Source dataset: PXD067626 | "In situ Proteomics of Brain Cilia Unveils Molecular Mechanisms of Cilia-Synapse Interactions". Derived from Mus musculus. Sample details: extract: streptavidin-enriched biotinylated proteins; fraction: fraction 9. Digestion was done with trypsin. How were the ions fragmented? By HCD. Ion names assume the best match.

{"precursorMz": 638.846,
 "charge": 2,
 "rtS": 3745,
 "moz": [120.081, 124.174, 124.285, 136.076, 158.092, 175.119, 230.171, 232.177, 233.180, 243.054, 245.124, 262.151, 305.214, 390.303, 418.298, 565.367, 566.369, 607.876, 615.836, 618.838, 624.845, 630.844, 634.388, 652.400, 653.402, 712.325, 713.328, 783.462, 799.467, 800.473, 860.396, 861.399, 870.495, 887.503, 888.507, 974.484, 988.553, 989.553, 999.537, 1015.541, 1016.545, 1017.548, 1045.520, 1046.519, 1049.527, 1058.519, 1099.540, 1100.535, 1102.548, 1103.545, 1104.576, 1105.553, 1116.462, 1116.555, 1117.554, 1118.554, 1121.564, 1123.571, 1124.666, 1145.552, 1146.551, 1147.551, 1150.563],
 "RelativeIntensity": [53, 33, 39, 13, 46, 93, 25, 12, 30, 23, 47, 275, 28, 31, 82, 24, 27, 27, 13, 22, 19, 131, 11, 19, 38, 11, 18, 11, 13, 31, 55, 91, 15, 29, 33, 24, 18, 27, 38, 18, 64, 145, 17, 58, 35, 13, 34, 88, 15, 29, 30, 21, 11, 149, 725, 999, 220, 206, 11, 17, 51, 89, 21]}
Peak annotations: y1 (175.119) | y2 (262.151) | y6 (712.325) | b1 (418.298) | b2 (565.367) | b3 (652.400) | b4 (799.467) | b6 (1015.541) | y1-17 (158.092) | y2-17 (245.124) | b3-18 (634.388) | a1 (390.303) | imm(F) (120.081) | intact tag (305.214)
Best match: (tmtpro)-LFSFSESR (0.99)
Modifications: a TMTpro tag on the N-terminus; Formula: C52[13C]7H90N12[15N]2O17; Theoretical neutral mass: 1275.6784 Da; Intensity explained: 16%; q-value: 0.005; From protein: Dedicator of cytokinesis protein 3 (Dock3, Q8CIQ7); Location: 844-851; Protein's organism: Mus musculus; Observed mass: 1275.677 Da; Order not shown by the fragments: S5-E6